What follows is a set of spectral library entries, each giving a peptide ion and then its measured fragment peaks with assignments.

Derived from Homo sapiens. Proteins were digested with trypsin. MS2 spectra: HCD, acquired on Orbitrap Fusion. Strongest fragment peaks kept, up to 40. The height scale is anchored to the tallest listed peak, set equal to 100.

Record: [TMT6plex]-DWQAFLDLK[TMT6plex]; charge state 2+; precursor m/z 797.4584
489.360: 100 [y2];
1105.552: 78 [b7];
345.197: 58 [b1];
230.170: 57 [intact tag];
1438.788: 52;
1437.783: 46;
659.335: 46 [b3];
376.276: 43 [y1];
1436.781: 41;
730.373: 40 [b4];
935.578: 33 [y6];
877.442: 33 [b5];
864.541: 31 [y5];
604.387: 30 [y3];
531.276: 28 [b2];
717.472: 24 [y4];
1249.715: 23 [y8];
1435.786: 18;
990.526: 18 [b6];
788.948: 17 [precursor-NH3 2+];
173.460: 17;
1063.638: 14 [y7];
788.451: 13 [precursor-H2O 2+];
1218.637: 13 [b8];
631.341: 13 [a3];
1364.743: 12;
503.282: 11 [a2];
718.413: 10;
849.445: 10 [a5];
578.336: 10;
774.954: 9;
702.377: 8 [a4];
273.212: 7;
882.004: 7;
1419.770: 7;
1046.610: 7 [y7-NH3];
667.891: 7;
248.181: 6;
709.411: 6;
120.081: 6 [imm(F)]
Confidence in the match: very high, 99%

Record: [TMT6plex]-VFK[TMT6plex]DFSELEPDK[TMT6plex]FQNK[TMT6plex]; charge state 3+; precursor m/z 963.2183
1365.759: 100;
230.170: 45 [intact tag];
667.895: 42 [y7 2+];
907.388: 41;
561.855: 41 [y5 2+];
1365.266: 38;
1334.782: 27 [y7];
173.460: 22;
1553.859: 19 [b9];
777.435: 19 [b9 2+];
957.214: 16 [precursor-H2O 3+];
948.599: 16 [b4];
1765.943: 16 [b11];
1026.045: 14;
1356.754: 12;
376.275: 12 [y1];
971.029: 12 [y12 2+ iso1];
1329.743: 11;
656.370: 11 [b7 2+];
107.098: 10;
107.061: 10;
1311.747: 9;
976.509: 9;
919.964: 8;
107.024: 8;
248.181: 8;
1122.701: 8 [y5];
474.799: 8 [b4 2+];
765.445: 8 [y4];
970.530: 7 [y12 2+];
490.319: 7 [y2];
910.841: 7;
329.239: 7 [b1];
176.159: 7;
1402.652: 7;
584.380: 7;
1401.639: 6;
733.376: 6;
175.119: 6;
1280.207: 6 [y15 2+]
Confidence in the match: very high, 99%